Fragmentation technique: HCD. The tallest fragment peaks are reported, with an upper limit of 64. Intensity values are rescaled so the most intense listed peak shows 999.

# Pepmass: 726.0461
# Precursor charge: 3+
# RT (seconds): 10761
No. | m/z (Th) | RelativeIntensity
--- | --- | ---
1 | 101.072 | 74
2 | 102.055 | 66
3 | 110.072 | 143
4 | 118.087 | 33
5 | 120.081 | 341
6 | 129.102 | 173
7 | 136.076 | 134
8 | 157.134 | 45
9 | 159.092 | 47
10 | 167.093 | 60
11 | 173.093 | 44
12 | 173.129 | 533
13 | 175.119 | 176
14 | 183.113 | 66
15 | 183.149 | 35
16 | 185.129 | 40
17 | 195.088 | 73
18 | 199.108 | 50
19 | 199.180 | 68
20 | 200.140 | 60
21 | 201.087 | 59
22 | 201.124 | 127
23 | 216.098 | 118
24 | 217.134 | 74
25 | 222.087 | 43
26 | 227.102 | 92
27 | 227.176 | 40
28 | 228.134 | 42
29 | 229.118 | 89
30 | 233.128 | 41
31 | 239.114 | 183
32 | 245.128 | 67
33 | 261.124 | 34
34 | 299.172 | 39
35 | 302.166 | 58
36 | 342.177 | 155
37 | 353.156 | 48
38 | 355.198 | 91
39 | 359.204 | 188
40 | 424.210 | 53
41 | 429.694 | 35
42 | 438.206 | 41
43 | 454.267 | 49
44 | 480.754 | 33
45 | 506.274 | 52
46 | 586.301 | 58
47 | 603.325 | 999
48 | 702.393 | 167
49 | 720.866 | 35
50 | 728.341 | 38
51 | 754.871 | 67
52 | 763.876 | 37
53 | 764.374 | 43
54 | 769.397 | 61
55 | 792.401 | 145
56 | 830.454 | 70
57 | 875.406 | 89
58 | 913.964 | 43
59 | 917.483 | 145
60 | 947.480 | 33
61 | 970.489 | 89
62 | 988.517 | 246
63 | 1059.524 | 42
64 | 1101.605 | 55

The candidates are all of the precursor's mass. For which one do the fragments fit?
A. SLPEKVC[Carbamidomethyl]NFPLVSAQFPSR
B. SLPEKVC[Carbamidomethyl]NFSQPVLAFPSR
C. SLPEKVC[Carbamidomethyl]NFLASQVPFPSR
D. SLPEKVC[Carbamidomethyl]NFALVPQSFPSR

Selected: C, SLPEKVC[Carbamidomethyl]NFLASQVPFPSR. Matched b and y ions stand at 7 for A, 6 for B, 11 for C and 8 for D.

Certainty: confident, 99%
What each peak is: immonium Q at 101.072 | immonium E at 102.055 | immonium F at 120.081 | internal LA-CO at 157.134 | a2 at 173.129 | y1 at 175.119 | b2-H2O at 183.113 | internal LA at 185.129 | internal PE-CO at 199.108 | internal QV-CO at 200.140 | b2 at 201.124 | internal SQ at 216.098 | internal PE at 227.102 | internal QV at 228.134 | y2-NH3 at 245.128 | y5 2+ at 302.166 | y3-NH3 at 342.177 | internal PEK at 355.198 | y3 at 359.204 | internal PEKV at 454.267 | y4 at 506.274 | y5-NH3 at 586.301 | y5 at 603.325 | y6 at 702.393 | internal PEKVC[Carbamidomethyl]N at 728.341 | y7 at 830.454 | y8 at 917.483 | y9 at 988.517 | y10 at 1101.605